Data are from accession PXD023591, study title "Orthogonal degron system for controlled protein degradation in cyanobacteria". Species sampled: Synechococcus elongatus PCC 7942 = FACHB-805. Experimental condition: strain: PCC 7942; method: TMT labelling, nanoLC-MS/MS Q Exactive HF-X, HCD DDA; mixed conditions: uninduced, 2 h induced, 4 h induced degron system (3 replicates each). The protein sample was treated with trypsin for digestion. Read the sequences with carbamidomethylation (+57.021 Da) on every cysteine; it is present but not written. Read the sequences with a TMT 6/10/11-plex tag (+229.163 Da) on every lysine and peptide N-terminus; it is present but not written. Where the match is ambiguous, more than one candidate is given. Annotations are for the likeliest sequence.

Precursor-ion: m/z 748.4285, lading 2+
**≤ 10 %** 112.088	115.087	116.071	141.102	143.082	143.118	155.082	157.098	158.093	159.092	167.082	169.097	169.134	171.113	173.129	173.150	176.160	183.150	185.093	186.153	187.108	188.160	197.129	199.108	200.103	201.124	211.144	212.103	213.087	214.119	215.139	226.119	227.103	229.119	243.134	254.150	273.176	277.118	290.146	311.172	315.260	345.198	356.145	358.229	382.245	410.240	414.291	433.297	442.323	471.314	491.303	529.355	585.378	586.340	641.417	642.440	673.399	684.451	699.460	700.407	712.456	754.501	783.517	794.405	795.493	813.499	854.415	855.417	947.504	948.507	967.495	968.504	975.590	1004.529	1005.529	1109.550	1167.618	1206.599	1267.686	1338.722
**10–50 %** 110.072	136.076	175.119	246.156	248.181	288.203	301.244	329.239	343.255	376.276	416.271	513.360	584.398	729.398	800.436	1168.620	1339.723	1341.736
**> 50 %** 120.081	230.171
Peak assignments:
mz,ion
175.119,y1
246.156,y2
854.415,y8
967.495,y9
1167.618,y11
329.239,b1
416.271,b2
529.355,b3
642.440,b4
699.460,b5
158.093,y1-NH3
301.244,a1
112.088,R-NH3 immonium
120.081,F immonium
230.171,cleaved tag
855.417,y8 iso1
968.504,y9 iso1
Assignment: VSILGFGAFEAR [99%]
Chemical formula: C67[13C]4H111N16[15N]O18
Theoretical neutral mass: 1494.8398 Da
Explained intensity: 34%
Cleavages seen: 7 of 11
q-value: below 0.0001
From protein: Bacterial nucleoid protein Hbs (Synpcc7942_2248, Q31KZ1)
Position in protein: 42-53
Precursor neutral mass: 1494.842 Da